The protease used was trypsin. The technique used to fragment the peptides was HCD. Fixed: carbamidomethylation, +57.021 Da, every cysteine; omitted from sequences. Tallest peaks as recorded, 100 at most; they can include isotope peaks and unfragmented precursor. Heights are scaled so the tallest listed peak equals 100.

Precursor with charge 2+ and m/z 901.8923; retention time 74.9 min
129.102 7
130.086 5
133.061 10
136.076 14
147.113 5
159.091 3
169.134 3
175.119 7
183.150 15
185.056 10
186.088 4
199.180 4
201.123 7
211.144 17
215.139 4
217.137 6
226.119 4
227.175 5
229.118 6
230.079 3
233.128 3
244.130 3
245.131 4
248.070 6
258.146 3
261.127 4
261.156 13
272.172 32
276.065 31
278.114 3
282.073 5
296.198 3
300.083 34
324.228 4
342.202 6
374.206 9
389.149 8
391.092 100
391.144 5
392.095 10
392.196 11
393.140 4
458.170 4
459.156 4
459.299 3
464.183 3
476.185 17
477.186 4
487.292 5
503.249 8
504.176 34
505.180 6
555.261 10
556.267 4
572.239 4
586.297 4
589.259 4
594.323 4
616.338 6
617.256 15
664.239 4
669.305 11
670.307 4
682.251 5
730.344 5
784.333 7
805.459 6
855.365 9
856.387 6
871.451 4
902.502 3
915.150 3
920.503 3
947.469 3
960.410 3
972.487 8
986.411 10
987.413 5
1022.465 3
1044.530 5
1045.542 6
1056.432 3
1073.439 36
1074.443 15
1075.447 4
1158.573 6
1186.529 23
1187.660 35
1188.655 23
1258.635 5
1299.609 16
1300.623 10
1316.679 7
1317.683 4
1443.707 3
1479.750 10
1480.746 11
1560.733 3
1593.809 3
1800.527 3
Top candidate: DCDILLSMADNYMNK (firm, 99%)
Modifications: only the fixed ones
Theoretical neutral mass: 1801.7685 Da
Precursor mass error: +0.9 ppm
Matched intensity: 54%
Bonds covered: 13 of 14
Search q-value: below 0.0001
Ion assignments: {"147.113": "y1", "261.156": "y2", "392.196": "y3", "555.261": "y4", "669.305": "y5", "784.333": "y6", "855.365": "y7", "986.411": "y8", "1073.439": "y9", "1186.529": "y10", "1299.609": "y11", "276.065": "b2", "391.092": "b3", "504.176": "b4", "617.256": "b5", "730.344": "b6", "129.102": "y1-H2O", "130.086": "y1-NH3", "244.130": "y2-NH3", "248.070": "a2", "476.185": "a4", "199.180": "IL-CO internal", "201.123": "LS internal", "227.175": "IL internal", "229.118": "DI internal", "230.079": "DN internal", "278.114": "NY internal", "342.202": "DIL internal", "389.149": "CDI internal", "393.140": "DNY internal", "136.076": "imm Y", "392.095": "b3 isotope", "477.186": "a4 isotope", "505.180": "b4 isotope", "556.267": "y4 isotope", "670.307": "y5 isotope", "987.413": "y8 isotope", "1074.443": "y9 isotope", "1075.447": "y9 2nd isotope", "1300.623": "y11 isotope"}
Probable co-eluting peptide: LPIYEPGLDEIVFAAR [z=2] - y1 175.119, b2 211.144, b3 324.228, b4 487.292, b5 616.338, y7 805.459, y12 1316.679, y13 1479.750